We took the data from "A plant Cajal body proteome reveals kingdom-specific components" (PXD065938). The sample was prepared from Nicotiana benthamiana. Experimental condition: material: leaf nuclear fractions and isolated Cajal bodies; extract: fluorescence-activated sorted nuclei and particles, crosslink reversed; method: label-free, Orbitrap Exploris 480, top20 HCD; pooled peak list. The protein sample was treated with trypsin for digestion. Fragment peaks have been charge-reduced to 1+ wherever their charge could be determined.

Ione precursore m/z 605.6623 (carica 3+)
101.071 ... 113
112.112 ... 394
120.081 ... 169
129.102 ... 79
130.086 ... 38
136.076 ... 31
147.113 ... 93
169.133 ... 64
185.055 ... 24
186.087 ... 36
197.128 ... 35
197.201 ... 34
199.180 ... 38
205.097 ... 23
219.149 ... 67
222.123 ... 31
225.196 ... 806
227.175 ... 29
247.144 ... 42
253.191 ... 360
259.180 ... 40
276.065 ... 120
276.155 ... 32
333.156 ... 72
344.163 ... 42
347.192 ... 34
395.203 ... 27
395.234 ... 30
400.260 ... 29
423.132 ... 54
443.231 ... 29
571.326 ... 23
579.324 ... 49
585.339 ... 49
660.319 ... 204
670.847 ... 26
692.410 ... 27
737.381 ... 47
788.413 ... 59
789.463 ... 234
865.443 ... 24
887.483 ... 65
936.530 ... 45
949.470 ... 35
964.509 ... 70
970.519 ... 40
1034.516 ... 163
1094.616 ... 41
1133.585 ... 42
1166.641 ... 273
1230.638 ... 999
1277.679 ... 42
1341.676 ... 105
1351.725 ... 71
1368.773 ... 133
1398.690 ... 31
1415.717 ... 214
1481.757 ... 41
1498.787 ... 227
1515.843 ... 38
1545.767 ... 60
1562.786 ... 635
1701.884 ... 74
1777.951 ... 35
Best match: (+26.02)-LLFGQPVM(+15.99)VKPSEAEK 80%
Annotation: 1230.64 is y11 | 225.20 is a2 | 1562.79 is y14 | 112.11 is a1 | 253.19 is b2 | 1166.64 is y11-CH4SO | 1498.79 is y14-CH4SO | 1415.72 is y13 | 660.32 is y6 | 120.08 is imm F | 1034.52 is y9 | 101.07 is imm Q | 1341.68 is y12-NH3 | 147.11 is y1 | 129.10 is y1-H2O | 333.16 is int. FGQ | 1351.73 is y13-CH4SO | 887.48 is y8 | 169.13 is int. PV-CO | 1545.77 is y14-NH3 | 788.41 is y7 | 585.34 is b5 | 1133.59 is y10 | 344.16 is int. PVM(+15.99) | 970.52 is y9-CH4SO | 130.09 is y1-NH3 | 186.09 is int. GQ | 197.13 is int. PV | 347.19 is y3 | 276.16 is y2 | 1398.69 is y13-NH3 | 443.23 is int. PVM(+15.99)V | 400.26 is b3 | 670.85 is y12-H2O 2+ | 571.33 is int. PVM(+15.99)VK | 205.10 is int. FG